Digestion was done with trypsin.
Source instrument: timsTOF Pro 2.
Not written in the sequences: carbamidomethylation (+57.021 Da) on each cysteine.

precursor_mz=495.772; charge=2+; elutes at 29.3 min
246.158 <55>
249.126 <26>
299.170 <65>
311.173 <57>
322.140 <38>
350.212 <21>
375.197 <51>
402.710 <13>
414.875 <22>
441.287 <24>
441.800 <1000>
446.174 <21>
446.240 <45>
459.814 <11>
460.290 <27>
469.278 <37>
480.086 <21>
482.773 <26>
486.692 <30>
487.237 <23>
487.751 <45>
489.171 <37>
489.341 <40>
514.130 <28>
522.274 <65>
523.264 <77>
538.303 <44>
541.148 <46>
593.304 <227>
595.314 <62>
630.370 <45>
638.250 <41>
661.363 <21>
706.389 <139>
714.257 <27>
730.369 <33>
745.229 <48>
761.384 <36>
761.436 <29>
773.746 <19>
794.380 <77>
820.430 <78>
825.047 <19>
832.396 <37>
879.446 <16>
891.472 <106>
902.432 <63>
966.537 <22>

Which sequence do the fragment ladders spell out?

The precursor is at m/z 495.772, its charge is 2+, and its neutral mass is 989.529 Da.

y series (read from the C-terminus; start 19.018, water plus a proton):
y2 246.158: +227.140 = a gap (could be A + R, or L/I + N, or Q + V, in either order)
y3 375.197: +129.039 = E
y4 522.274: +147.077 = F
y5 593.304: +71.030 = A
y6 706.389: +113.085 = L/I
y7 820.430: +114.041 = N
y8 891.472: +71.042 = A
What remains between the final y ion and the whole peptide (MH+)? 99.06 = V

Combined: VANLAFE[227.140]. These steps give only the mass of each gap. L = Leu or Ile.

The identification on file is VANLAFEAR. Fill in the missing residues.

AR accounts for the 227.140 gap (calc. 227.138).
Its calculated mass is 989.529 Da, and the precursor gives 989.529.

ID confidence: very strong
Matched peaks:
| m/z | ion |
|---|---|
| 246.158 | y2 |
| 299.170 | int(ANL) |
| 375.197 | y3 |
| 446.240 | y8++ |
| 469.278 | b5 |
| 522.274 | y4 |
| 593.304 | y5 |
| 706.389 | y6 |
| 820.430 | y7 |
| 891.472 | y8 |